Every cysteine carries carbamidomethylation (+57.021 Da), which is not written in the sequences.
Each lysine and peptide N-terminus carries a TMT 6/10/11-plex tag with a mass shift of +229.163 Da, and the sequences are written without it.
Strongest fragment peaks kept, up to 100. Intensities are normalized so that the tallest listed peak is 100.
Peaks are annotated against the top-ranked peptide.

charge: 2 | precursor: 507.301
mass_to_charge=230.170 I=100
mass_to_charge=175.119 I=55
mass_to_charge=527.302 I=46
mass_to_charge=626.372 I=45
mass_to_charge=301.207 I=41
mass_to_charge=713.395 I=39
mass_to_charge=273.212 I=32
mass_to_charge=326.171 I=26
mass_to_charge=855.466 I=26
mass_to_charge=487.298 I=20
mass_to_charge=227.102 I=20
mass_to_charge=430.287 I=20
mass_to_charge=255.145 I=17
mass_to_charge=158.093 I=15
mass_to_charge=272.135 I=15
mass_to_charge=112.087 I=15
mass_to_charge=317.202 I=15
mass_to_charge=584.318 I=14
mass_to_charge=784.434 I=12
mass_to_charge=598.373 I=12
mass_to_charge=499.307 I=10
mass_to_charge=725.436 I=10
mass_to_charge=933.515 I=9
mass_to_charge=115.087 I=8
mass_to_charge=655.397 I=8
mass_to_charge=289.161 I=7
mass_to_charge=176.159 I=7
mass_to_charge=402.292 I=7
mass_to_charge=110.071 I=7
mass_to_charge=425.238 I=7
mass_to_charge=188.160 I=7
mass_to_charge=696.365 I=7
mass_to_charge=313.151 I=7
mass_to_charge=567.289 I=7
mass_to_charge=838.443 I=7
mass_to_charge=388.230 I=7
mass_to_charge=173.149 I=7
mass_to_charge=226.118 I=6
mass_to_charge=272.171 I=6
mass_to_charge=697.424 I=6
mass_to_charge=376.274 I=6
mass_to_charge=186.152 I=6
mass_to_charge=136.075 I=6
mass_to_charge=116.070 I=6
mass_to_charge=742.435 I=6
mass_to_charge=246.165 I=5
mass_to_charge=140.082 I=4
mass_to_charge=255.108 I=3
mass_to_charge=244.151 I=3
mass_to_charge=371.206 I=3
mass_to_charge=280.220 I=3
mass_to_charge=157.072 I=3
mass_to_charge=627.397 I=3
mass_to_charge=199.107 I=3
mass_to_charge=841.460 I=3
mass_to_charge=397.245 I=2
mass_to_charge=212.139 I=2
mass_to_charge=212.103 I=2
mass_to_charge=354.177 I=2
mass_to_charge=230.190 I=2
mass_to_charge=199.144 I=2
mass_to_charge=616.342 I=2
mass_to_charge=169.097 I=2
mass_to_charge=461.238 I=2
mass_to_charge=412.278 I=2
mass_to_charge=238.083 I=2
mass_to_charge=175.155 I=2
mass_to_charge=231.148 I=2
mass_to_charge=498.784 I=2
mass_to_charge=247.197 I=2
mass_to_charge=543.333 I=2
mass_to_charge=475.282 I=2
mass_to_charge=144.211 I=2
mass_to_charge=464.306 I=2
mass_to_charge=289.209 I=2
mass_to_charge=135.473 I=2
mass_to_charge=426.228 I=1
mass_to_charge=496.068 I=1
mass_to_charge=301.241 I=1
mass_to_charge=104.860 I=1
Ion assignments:
175.119 → y1 +R
289.161 → y2 +N
388.230 → y3 +V
487.298 → y4 +V
244.151 → y4++
616.342 → y5 +E
713.395 → y6 +P
301.207 → b1 +A
527.302 → b3 +PE
626.372 → b4 +V
725.436 → b5 +V
158.093 → y1-NH3
272.135 → y2-NH3
371.206 → y3-NH3
696.365 → y6-NH3
273.212 → a1
499.307 → a3
598.373 → a4
498.784 → precursor-NH3++
199.107 → int. PE-CO
199.144 → int. VV
227.102 → int. PE
326.171 → int. PEV
425.238 → int. PEVV
112.087 → immonium R-NH3
230.170 → intact tag
Suggested sequence: APEVVNR, probability 99%
PTMs: only the fixed ones
Molecular formula: C41[13C]4H77N12[15N]O13
Residues whose order the peaks leave open: none

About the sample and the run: Sampled organism(s): Homo sapiens. Conditions of this sample: material: lysate mix of HEK293, K-562, HepG2 cells and placenta; method: kinobeads pull-down, TMT labelled. The enzyme used for digestion was trypsin.